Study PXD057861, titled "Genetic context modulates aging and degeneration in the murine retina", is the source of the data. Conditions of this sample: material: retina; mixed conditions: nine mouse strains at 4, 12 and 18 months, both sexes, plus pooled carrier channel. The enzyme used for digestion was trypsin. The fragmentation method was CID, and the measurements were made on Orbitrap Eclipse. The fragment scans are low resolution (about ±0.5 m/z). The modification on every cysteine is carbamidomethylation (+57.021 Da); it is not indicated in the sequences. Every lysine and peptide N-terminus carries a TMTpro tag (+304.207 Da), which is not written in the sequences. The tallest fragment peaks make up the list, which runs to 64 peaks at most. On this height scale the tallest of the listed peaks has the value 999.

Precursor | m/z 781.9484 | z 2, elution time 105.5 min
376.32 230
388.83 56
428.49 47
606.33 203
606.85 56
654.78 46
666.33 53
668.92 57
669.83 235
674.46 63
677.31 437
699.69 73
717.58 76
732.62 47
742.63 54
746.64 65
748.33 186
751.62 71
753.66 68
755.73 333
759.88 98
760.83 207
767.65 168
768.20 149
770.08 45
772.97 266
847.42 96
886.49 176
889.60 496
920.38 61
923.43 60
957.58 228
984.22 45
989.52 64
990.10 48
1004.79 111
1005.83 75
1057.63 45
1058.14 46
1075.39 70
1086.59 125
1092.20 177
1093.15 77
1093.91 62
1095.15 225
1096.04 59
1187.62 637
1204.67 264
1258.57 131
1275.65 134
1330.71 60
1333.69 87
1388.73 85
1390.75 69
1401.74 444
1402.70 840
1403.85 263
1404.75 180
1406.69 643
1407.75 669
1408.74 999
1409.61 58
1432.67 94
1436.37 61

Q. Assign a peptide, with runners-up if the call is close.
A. ATEAVLWEALR
Estimated probability: 99%

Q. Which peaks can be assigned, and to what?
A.
1187.62,y10
889.60,b6
677.31,b4
772.97,precursor-H2O^2
1204.67,b8
376.32,b1
957.58,y8
606.33,b3
886.49,y7
1275.65,b9
1086.59,y9
1388.73,b10
674.46,y5
1057.63,b7-H2O

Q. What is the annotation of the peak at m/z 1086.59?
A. You are looking at y9 at m/z 1086.59, which corresponds to the last 9 residues (EAVLWEALR), charge 1+.